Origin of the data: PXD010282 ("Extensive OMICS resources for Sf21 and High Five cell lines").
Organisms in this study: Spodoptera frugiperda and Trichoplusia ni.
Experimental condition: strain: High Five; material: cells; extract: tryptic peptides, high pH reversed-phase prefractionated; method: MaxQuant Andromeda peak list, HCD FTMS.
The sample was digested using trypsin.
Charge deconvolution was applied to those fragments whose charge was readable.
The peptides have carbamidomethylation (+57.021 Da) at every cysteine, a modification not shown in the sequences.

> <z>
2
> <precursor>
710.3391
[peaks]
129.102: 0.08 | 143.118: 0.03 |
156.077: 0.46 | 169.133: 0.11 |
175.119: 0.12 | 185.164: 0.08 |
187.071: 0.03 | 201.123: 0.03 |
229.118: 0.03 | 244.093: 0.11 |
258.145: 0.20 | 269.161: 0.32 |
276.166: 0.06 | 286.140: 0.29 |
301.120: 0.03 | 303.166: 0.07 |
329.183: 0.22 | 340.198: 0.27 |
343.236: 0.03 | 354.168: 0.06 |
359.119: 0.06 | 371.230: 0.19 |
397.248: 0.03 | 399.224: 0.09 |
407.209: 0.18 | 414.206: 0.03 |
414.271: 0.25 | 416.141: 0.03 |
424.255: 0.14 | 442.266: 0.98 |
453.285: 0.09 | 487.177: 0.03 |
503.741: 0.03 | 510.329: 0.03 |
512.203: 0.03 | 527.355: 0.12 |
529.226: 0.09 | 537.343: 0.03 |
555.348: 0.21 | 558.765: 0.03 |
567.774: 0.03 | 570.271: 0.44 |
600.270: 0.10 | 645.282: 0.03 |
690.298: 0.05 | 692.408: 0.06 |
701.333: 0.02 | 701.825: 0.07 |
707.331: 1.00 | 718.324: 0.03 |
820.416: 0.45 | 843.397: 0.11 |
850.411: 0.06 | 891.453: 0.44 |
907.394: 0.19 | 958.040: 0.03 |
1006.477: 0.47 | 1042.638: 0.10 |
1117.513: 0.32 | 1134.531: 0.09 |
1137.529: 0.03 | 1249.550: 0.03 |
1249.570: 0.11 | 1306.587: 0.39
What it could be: {"LGDQDAIHYMTR": 0.99}
Modifications: none; Bond coverage: 11 of 11; Precursor neutral mass: 1418.664 Da; Stretches of unproven order: none
Matched peaks: 143.118 = a_2, 175.119 = y_1, 187.071 = internal DA, 244.093 = internal DQ, 258.145 = a_3, 276.166 = y_2, 286.140 = b_3, 359.119 = internal DQD, 407.209 = y_3, 416.141 = internal GDQD, 503.741 = y_8^2+, 512.203 = b_5-NH3, 529.226 = b_5, 558.765 = y_9-H2O^2+, 567.774 = y_9^2+, 570.271 = y_4, 600.270 = b_6, 645.282 = y_11-NH3^2+, 690.298 = y_5-NH3, 701.333 = parent-H2O^2+, 701.825 = parent-NH3^2+, 707.331 = y_5, 820.416 = y_6, 850.411 = b_8, 891.453 = y_7, 1006.477 = y_8, 1117.513 = y_9-NH3, 1134.531 = y_9, 1249.570 = y_10, 1306.587 = y_11